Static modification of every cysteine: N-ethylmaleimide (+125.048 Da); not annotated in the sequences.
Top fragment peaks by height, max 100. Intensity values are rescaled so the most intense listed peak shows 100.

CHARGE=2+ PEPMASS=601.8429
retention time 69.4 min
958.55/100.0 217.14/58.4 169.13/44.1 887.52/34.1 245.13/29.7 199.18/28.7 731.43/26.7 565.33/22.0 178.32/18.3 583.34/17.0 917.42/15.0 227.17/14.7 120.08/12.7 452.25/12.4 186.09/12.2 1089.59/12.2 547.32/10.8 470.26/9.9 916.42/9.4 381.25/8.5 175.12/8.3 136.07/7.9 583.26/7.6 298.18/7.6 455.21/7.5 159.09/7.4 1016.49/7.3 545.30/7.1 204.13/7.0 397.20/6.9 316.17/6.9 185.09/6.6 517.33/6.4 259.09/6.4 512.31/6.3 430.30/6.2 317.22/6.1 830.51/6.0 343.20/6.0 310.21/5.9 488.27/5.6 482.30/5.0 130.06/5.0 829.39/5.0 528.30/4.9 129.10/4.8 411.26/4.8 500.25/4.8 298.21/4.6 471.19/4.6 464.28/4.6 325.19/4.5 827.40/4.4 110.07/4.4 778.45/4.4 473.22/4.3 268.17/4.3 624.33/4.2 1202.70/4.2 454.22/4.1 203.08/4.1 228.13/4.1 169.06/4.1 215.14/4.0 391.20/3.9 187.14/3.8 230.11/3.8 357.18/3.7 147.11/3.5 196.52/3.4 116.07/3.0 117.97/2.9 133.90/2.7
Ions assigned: 147.11: y1, 204.13: y2, 317.22: y3, 430.30: y4, 517.33: y5, 731.43: y7, 887.52: y9, 958.55: y10, 1089.59: y11, 545.30: y11++, 245.13: b2, 316.17: b3, 129.10: y1-H2O, 217.14: a2, 199.18: int. LI-CO, 203.08: int. MA, 227.17: int. LI, 228.13: int. AGV
Best candidate: LMAGVDVSLIGK (99%)
Mods: none
Error: -2.3 ppm
Intensity explained: 47%
Bond coverage: 9 of 11
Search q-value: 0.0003

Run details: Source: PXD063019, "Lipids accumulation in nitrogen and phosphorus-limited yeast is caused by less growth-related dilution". Organisms in this study: Yarrowia lipolytica and Rhodotorula toruloides. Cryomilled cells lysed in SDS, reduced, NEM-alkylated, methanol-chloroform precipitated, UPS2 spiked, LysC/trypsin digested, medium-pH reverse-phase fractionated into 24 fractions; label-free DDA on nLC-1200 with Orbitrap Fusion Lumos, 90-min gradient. Conditions of this sample: strain: IFO0880; material: cells; method: label-free data-dependent acquisition, Orbitrap Fusion Lumos. The protease here was trypsin. Fragmentation mode: HCD.